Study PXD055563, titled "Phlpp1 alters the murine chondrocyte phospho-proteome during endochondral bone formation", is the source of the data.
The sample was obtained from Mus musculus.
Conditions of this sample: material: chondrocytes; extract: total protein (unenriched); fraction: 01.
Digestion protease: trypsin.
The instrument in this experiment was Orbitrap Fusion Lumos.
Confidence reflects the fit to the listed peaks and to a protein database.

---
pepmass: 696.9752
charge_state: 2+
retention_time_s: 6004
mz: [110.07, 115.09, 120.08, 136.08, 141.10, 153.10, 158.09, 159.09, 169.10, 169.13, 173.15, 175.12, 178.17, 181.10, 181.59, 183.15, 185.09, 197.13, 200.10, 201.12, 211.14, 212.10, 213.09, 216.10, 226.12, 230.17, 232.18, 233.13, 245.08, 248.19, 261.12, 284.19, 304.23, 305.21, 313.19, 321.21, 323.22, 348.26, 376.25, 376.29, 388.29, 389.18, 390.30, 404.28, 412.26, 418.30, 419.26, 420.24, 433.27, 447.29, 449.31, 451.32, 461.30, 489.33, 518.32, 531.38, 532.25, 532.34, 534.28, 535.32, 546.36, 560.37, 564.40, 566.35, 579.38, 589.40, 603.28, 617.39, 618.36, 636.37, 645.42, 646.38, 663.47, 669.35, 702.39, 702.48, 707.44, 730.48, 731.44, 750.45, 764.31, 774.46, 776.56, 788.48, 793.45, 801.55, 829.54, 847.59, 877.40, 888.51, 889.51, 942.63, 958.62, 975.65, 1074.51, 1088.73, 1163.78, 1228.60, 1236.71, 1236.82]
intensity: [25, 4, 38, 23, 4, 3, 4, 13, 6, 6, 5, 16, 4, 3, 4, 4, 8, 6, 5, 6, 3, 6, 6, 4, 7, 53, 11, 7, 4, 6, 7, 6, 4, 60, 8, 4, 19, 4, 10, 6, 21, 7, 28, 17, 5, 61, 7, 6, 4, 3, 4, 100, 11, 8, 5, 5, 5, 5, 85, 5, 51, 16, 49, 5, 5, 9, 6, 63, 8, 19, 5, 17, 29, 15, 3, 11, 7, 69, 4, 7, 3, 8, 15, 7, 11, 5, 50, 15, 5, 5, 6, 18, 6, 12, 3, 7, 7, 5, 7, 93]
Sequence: [+304.2071]-LQALVLK[+304.2071]
Chance of being right: 99%
Competing matches: nothing close
Mods: a TMTpro tag on the N-terminus and a TMTpro tag on K7 | Bond coverage: 6 of 6 | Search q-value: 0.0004 | Source protein: Serine/threonine-protein kinase Nek9 (Nek9, Q8K1R7) | Location: 907-913 | Order not shown by the fragments: none
Identified fragments: 284.19: int(ALV), 305.21: whole tag, 313.19: int(QAL), 390.30: a1, 412.26: int(QALV), 418.30: b1, 451.32: y1, 546.36: b2, 564.40: y2, 589.40: a3, 617.39: b3, 663.47: y3, 702.48: a4, 730.48: b4, 776.56: y4, 801.55: a5, 829.54: b5, 847.59: y5, 942.63: b6, 958.62: y6-NH3, 975.65: y6